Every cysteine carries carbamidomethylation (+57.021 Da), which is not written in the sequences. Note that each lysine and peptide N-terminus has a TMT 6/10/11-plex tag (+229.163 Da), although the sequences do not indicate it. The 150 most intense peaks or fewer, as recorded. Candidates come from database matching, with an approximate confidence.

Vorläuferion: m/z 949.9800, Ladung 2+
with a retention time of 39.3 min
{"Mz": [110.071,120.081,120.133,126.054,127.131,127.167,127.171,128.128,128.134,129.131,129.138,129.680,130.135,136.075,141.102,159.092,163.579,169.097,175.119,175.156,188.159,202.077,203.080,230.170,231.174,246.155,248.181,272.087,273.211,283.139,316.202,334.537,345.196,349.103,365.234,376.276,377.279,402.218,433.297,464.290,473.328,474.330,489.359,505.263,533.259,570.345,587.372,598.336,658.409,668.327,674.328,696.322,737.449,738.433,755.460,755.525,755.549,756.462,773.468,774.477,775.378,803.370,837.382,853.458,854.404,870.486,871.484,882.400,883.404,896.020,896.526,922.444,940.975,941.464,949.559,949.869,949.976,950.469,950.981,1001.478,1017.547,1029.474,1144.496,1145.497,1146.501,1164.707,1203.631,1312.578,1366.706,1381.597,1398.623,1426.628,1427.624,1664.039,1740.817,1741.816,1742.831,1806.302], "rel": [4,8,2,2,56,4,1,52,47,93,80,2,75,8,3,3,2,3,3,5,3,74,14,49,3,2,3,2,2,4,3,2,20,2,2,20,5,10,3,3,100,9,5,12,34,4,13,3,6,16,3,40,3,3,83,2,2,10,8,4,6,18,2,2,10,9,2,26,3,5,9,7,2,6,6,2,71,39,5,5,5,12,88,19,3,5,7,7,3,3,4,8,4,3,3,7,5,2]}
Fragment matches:
- 376.276: y1
- 473.328: y2
- 587.372: y3
- 658.409: y4
- 755.460: y5
- 870.486: y6
- 1017.547: y7
- 1203.631: y8
- 1366.706: y9
- 345.196: b1
- 402.218: b2
- 533.259: b3
- 696.322: b4
- 882.400: b5
- 1029.474: b6
- 1144.496: b7
- 1312.578: b9
- 1426.628: b10
- 570.345: y3-NH3
- 738.433: y5-NH3
- 853.458: y6-NH3
- 505.263: a3
- 668.327: a4
- 854.404: a5
- 1001.478: a6
- 940.975: prec-H2O^2+
- 941.464: prec-NH3^2+
- 949.976: prec^2+
- 141.102: internal PA-CO
- 169.097: internal PA
- 283.139: internal PAN
- 120.081: immonium F
- 136.075: immonium Y
- 159.092: immonium W
- 230.170: cleaved tag
- 127.131: reporter
- 128.128: reporter
- 128.134: reporter
- 129.131: reporter
- 129.138: reporter
- 130.135: reporter
- 231.174: cleaved tag isotope
- 377.279: y1 isotope
- 474.330: y2 isotope
- 756.462: y5 isotope
- 871.484: y6 isotope
- 883.404: b5 isotope
- 1145.497: b7 isotope
- 1146.501: b7 2nd isotope
- 1427.624: b10 isotope
Putative peptide: N[+0.9840]GMYWFDPANPK - confident, 99%
Mods: deamidation on N1
Formula: C83[13C]8H129N17[15N]2O23S
Precursor mass error: +0.8 ppm
Backbone bonds with an ion: 11 of 11
Measured neutral mass: 1897.945 Da
Order not fixed by the main ion series: none

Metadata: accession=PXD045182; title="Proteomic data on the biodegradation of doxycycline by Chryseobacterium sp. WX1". Sample: Chryseobacterium sp. P567. The enzyme used for digestion was trypsin. Acquisition: HCD on Orbitrap Exploris 480.